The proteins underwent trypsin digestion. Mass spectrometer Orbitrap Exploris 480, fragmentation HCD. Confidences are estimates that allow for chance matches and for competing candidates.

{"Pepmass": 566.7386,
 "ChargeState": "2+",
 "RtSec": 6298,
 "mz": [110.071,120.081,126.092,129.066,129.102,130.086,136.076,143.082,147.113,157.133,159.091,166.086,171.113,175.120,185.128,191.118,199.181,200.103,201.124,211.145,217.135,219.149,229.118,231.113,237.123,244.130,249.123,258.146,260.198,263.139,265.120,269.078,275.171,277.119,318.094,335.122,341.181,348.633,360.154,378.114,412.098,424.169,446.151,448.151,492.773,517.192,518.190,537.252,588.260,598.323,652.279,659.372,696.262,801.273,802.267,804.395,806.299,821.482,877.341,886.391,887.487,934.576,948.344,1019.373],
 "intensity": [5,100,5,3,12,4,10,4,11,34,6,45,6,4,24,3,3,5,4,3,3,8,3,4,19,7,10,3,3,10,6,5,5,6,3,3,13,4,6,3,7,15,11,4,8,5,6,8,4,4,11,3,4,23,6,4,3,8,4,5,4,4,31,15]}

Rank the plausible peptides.
LAFC(mmts)DIC(mmts)QK (99%)

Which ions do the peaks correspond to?
120.081 Imm-F | 157.133 a(2) | 948.344 y(7) | 185.128 b(2) | 801.273 y(6) | 424.169 y(3) | 1019.373 y(8) | 129.102 y(1)-H2O | 147.113 y(1) | 652.279 y(5) | 537.252 y(4) | 412.098 FC(mmts)D internal | 275.171 y(2) | 201.124 DI-CO internal | 130.086 y(1)-NH3 | 258.146 y(2)-NH3 | 378.114 C(mmts)DI internal | 229.118 DI internal

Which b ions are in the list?
b2.

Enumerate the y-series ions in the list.
y1, y2, y3, y4, y5, y6, y7 and y8.

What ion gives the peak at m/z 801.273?
m/z 801.273 = y(6); the last 6 residues (CDICQK), charge 1+.

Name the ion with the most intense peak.
m/z: 120.081 | Ion: Imm-F | Description: the immonium ion of phenylalanine